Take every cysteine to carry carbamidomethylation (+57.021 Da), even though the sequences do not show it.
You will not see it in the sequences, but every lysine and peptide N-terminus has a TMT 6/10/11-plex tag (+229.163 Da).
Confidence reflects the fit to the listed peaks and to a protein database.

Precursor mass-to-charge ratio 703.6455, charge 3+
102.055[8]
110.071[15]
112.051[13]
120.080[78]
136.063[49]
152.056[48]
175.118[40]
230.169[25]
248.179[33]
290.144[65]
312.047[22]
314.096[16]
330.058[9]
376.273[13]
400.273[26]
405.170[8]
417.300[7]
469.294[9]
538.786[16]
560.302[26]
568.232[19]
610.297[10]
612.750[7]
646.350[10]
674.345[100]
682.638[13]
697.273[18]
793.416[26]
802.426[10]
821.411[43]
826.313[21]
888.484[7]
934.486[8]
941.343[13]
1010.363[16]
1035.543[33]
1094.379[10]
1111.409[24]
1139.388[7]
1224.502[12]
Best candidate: GLCNFLM[+15.9949]SDEEYDDR
Match probability: 99%
Monoisotopic mass: 2107.9030 Da; Mass error: +5.5 ppm; Explained intensity: 62%; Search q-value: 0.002; From protein: General transcription factor 3C polypeptide 4 (GTF3C4, Q9UKN8); Protein's organism: Homo sapiens; Measured neutral mass: 2107.915 Da; Stretches of unproven order: G1-L2, M7-S8
Marked peaks:
  175.118 y1
  290.144 y2
  405.170 y3
  568.232 y4
  697.273 y5
  826.313 y6
  941.343 y7
  400.273 b2
  560.302 b3
  674.345 b4
  821.411 b5
  934.486 b6
  1010.363 y8-H2O
  1111.409 y9-CH4SO
  646.350 a4
  793.416 a5
  102.055 E immonium
  120.080 F immonium
  230.169 cleaved tag

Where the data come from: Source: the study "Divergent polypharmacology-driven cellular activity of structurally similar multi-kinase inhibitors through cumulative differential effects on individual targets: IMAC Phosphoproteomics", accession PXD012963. Sample: Homo sapiens. The study compares two structurally related multi-kinase inhibitors, foretinib and cabozantinib, in lung cancer cells to explain their different anticancer activity. This dataset holds IMAC phosphoproteomics of H1155 cells treated with either drug or DMSO in duplicate, with all six samples combined in one TMT 6-plex pool and split into fractions. H1155 cells treated 3 h with 1 µM drug or DMSO; TMT 6-plex labelling, basic pH reversed-phase fractionation into 12 fractions, IMAC phosphopeptide enrichment; nano C18 LC, 120 min gradient, Q Exactive Plus data-dependent MS/MS. Experimental condition: strain: NCI-H1155; material: cells; health: lung cancer cell line; dose: 1 µM; time: 3 h; extract: IMAC phosphopeptide enrichment; tmt channels: DMSO vehicle, foretinib, cabozantinib (duplicates each). The enzyme used for digestion was trypsin.